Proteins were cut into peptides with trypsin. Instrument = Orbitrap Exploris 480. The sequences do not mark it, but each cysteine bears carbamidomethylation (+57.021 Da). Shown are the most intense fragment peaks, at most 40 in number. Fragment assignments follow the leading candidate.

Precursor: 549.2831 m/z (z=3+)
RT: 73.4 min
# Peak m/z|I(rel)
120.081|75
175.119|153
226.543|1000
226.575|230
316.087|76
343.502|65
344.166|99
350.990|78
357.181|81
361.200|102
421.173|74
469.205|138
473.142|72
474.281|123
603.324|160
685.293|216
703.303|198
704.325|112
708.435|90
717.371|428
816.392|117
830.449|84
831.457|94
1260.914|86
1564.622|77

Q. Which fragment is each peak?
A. {"y1 +R": 175.119, "y2 +W": 361.200, "y3 +I": 474.281, "y4 +E": 603.324, "y5 +N": 717.371, "y6 +I": 830.449, "b4": 469.205, "b6 +SF": 703.303, "b7 +I": 816.392, "y2-17": 344.166, "b6-18": 685.293, "immonium F": 120.081}

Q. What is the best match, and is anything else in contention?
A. TTHESFIINEIWR (0.99)